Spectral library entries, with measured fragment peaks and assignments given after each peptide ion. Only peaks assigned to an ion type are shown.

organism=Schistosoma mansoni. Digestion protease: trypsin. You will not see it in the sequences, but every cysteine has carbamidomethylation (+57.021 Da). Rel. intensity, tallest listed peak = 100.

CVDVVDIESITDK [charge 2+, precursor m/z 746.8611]
129.103 = 41 y1-H2O
130.086 = 4 y1-NH3
147.112 = 11 y1
244.129 = 4 y2-H2O
262.140 = 4 y2
363.187 = 10 y3
476.272 = 7 y4
563.304 = 30 y5
692.348 = 21 y6
805.429 = 25 y7
920.456 = 97 y8
1019.525 = 100 y9
Chance of being right: 99%

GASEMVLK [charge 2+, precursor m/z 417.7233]
60.045 = 15 Imm-S
72.081 = 50 Imm-V
84.045 = 7 Imm-E-H2O
84.081 = 17 Imm-K-NH3
86.097 = 100 Imm-L/I
101.071 = 58 a2
102.055 = 8 Imm-E
104.053 = 9 Imm-M
129.066 = 25 b2
129.102 = 28 y1-H2O
130.086 = 14 y1-NH3
147.113 = 22 y1
216.098 = 2 b3
242.187 = 3 y2-H2O
260.197 = 24 y2
348.122 = 16 SEM internal
359.266 = 6 y3
447.190 = 10 SEMV internal
490.307 = 22 y4
557.238 = 2 b6-H2O
619.349 = 3 y5
706.380 = 16 y6
Chance of being right: 99%